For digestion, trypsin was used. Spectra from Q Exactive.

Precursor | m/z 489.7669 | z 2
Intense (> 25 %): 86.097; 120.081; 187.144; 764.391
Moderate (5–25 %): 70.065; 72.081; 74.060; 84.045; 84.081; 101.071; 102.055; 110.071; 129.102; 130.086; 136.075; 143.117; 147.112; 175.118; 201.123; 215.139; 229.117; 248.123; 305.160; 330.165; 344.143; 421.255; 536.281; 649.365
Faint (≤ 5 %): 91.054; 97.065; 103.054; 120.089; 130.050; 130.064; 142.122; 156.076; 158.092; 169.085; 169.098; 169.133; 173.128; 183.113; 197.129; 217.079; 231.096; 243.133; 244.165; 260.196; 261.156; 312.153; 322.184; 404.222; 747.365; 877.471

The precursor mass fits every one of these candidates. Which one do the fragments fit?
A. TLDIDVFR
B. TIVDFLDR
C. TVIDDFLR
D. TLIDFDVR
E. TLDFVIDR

Best fit: A

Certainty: 99%
Peak identities:
| m/z | ion |
|---|---|
| 175.118 | y1 |
| 322.184 | y2 |
| 421.255 | y3 |
| 536.281 | y4 |
| 649.365 | y5 |
| 764.391 | y6 |
| 877.471 | y7 |
| 215.139 | b2 |
| 330.165 | b3 |
| 158.092 | y1-17 |
| 305.160 | y2-17 |
| 747.365 | y6-17 |
| 197.129 | b2-18 |
| 312.153 | b3-18 |
| 74.060 | a1 |
| 187.144 | a2 |
| 201.123 | internal LD-28 |
| 229.117 | internal LD |
| 344.143 | internal DID |
| 72.081 | imm(V) |
| 86.097 | imm(L/I) |
| 120.081 | imm(F) |